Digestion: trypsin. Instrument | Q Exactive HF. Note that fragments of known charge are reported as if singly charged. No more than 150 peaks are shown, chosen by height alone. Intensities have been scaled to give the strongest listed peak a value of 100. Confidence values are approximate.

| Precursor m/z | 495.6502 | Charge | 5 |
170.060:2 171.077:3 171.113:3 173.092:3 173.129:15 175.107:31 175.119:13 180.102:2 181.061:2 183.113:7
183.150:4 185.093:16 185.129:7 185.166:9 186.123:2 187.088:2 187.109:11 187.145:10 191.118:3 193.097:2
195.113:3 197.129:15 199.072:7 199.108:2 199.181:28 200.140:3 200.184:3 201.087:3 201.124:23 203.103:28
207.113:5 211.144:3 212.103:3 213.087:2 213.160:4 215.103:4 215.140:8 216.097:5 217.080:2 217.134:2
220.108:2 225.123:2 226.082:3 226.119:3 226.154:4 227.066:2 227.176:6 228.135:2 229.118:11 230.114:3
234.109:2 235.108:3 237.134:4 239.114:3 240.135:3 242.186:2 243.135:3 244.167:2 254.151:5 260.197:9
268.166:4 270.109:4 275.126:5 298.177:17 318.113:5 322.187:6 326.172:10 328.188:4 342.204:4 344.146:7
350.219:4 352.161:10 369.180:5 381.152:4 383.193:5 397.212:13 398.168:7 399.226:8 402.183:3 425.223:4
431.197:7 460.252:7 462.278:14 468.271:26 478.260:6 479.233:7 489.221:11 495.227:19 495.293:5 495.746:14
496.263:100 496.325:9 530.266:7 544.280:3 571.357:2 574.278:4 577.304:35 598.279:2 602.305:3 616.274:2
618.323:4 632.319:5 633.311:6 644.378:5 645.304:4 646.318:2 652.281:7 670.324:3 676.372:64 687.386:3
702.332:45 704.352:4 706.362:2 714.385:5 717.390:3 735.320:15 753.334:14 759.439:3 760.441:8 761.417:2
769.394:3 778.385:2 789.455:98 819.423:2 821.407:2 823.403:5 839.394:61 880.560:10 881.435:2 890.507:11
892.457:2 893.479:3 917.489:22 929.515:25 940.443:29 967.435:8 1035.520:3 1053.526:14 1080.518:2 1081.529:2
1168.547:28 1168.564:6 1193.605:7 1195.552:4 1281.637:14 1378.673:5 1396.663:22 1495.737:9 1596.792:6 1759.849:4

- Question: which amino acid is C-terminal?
  It is arginine (R).

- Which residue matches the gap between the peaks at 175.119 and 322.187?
  They sit 147.068 apart, and that matches phenylalanine (F) (residue mass 147.068).

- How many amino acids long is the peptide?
  The peptide is 21 residues long.

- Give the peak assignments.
  175.12: y1, 199.18: a2, 200.18: a2 isotope, 227.18: b2, 322.19: y2, 328.19: internal LDV, 342.20: b3, 344.15: internal DID, 352.16: internal DVH, 381.15: internal HGAD, 489.22: internal DVHH, 574.28: y4, 632.32: y11-H2O 2+, 702.33: y6, 839.39: y7, 940.44: y8, 1035.52: y9-H2O, 1053.53: y9, 1168.55: y10, 1193.61: b10, 1281.64: y11, 1396.66: y12, 1495.74: y13, 1596.79: y14, 1759.85: y15

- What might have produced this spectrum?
  LLDVHHYTVDIDLTHGADHFR, 99%

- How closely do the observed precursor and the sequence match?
  The error is +0.3 ppm relative to the theoretical m/z of 495.6500.